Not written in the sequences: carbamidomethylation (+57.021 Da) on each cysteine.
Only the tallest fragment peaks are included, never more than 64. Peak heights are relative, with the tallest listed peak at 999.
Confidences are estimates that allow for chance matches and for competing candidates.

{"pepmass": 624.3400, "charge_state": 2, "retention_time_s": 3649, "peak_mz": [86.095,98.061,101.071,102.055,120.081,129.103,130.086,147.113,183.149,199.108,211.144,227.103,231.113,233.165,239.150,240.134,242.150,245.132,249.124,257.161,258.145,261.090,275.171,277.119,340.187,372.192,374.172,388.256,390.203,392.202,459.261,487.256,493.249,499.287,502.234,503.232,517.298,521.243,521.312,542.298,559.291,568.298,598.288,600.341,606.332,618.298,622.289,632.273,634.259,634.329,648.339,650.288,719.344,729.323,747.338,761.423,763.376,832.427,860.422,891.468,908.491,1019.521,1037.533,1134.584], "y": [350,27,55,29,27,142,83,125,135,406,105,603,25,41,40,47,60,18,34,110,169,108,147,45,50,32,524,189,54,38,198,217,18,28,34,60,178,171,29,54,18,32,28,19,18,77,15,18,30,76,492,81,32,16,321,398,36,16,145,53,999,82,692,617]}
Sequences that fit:
* IPEFIMEIQK [confident]
Modified residues: none; Formula: C58H94N12O16S; Calculated mass: 1246.6631 Da; Bonds covered: 9 of 9; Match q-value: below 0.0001
Labelled peaks:
- imm. L/I, 86.10
- imm. Q, 101.07
- imm. E, 102.06
- imm. F, 120.08
- y1-H2O, 129.10
- y1-NH3, 130.09
- y1, 147.11
- a2, 183.15
- internal PE-CO, 199.11
- b2, 211.14
- internal PE, 227.10
- internal IQ, 242.15
- internal IM, 245.13
- internal EF-CO, 249.12
- y2-H2O, 257.16
- y2-NH3, 258.15
- internal ME, 261.09
- y2, 275.17
- internal EF, 277.12
- b3, 340.19
- internal EFI-H2O, 372.19
- internal PEF, 374.17
- y3, 388.26
- internal EFI, 390.20
- internal FIM, 392.20
- a4, 459.26
- b4, 487.26
- y4-H2O, 499.29
- internal MEIQ, 502.23
- y4, 517.30
- internal EFIM, 521.24
- b5, 600.34
- internal PEFIM, 618.30
- y5, 648.34
- internal PEFIME, 747.34
- y6, 761.42
- a7, 832.43
- b7, 860.42
- y7-NH3, 891.47
- y7, 908.49
- y8-H2O, 1019.52
- y8, 1037.53
- y9, 1134.58

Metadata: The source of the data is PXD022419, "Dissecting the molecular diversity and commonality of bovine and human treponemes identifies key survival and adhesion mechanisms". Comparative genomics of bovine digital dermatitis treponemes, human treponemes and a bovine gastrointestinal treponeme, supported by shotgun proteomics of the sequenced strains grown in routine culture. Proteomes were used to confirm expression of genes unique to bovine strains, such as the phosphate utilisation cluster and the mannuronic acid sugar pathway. The sample: organism: Treponema phagedenis; material: cell pellet. Protein cleavage by trypsin. Measurements were performed with Q Exactive as the instrument.